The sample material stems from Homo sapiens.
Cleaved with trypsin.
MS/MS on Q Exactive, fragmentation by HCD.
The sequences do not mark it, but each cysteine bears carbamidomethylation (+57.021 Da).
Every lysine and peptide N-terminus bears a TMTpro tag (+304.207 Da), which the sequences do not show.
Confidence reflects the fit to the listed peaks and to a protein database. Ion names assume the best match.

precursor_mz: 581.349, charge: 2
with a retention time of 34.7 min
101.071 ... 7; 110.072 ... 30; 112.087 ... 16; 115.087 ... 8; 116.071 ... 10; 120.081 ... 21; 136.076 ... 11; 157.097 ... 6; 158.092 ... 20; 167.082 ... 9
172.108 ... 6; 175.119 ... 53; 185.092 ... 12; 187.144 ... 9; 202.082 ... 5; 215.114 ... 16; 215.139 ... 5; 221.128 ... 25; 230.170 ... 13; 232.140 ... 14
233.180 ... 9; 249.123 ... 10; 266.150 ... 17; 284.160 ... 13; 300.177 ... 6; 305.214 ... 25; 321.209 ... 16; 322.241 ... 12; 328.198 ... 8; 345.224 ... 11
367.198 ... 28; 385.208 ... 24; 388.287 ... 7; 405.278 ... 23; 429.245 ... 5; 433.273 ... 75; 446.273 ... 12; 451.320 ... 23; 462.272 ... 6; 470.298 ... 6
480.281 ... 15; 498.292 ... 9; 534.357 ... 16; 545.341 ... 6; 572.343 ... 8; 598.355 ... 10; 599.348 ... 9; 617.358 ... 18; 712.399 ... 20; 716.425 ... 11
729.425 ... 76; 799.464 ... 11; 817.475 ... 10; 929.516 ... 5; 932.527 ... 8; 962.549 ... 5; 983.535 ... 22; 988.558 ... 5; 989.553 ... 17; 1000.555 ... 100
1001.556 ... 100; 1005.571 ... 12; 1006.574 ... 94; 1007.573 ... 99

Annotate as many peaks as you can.
- 175.119: y(1) +R
- 232.140: y(2) +G
- 345.224: y(3) +I
- 446.273: y(4) +T
- 545.341: y(5) +V
- 729.425: y(7) +PS
- 433.273: b(1) +Q
- 617.358: b(3) +PS
- 716.425: b(4) +V
- 817.475: b(5) +T
- 158.092: y(1)-NH3
- 215.114: y(2)-NH3
- 328.198: y(3)-NH3
- 429.245: y(4)-NH3
- 712.399: y(7)-NH3
- 599.348: b(3)-H2O
- 799.464: b(5)-H2O
- 405.278: a(1)
- 572.343: p-H2O 2+
- 266.150: int(PSV-H2O)
- 284.160: int(PSV)
- 385.208: int(PSVT)
- 498.292: int(PSVTI)
- 101.071: Imm-Q
- 112.087: Imm-R-NH3
- 305.214: whole tag

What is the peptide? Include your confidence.
1. QPSVTIGR - 0.99